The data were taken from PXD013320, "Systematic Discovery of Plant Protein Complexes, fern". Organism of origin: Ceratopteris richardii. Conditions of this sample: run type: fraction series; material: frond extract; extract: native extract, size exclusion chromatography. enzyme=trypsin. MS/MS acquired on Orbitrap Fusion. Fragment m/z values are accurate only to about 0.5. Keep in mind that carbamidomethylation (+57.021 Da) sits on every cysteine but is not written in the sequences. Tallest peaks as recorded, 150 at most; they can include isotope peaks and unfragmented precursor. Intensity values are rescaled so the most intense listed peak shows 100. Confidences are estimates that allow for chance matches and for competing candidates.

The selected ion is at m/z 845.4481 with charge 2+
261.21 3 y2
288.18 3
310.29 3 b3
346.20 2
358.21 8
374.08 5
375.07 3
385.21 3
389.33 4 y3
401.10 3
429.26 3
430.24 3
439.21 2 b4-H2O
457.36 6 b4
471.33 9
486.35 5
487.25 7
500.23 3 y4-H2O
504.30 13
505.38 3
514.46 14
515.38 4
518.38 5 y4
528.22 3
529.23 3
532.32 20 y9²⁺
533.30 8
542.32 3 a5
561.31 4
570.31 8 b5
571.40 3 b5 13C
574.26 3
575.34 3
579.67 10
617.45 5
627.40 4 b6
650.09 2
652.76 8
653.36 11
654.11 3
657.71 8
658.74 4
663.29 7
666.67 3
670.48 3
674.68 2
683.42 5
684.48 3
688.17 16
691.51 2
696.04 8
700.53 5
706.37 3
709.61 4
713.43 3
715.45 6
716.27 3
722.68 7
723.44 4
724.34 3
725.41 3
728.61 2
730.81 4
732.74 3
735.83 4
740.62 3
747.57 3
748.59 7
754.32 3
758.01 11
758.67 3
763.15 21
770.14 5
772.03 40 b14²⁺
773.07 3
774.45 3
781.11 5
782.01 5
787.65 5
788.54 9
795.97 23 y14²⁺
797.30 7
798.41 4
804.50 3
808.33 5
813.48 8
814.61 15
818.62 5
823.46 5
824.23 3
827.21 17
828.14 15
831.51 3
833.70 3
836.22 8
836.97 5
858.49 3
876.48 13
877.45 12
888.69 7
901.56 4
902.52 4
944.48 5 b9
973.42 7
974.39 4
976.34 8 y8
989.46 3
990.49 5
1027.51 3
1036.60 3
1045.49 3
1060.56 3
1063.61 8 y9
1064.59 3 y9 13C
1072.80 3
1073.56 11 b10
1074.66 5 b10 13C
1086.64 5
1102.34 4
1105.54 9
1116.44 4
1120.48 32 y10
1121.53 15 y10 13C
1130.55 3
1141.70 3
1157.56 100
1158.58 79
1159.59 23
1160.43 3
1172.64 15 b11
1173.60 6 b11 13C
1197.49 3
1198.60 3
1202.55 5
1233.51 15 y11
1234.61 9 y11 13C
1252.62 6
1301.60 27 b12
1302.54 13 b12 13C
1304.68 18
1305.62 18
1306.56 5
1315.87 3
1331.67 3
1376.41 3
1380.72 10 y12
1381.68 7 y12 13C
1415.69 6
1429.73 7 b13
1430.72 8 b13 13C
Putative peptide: VPLFIGSTEEVEKLE
Match probability: 0.99
Modified residues: none | Molecular formula: C77H124N16O26 | Calculated mass: 1688.8873 Da | Error: -3.3 ppm | Matched intensity: 28% | Backbone bonds with an ion: 12 of 14 | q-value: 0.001 | Protein's organism: Ceratopteris richardii | Stretches of unproven order: P2-L3, T8-E9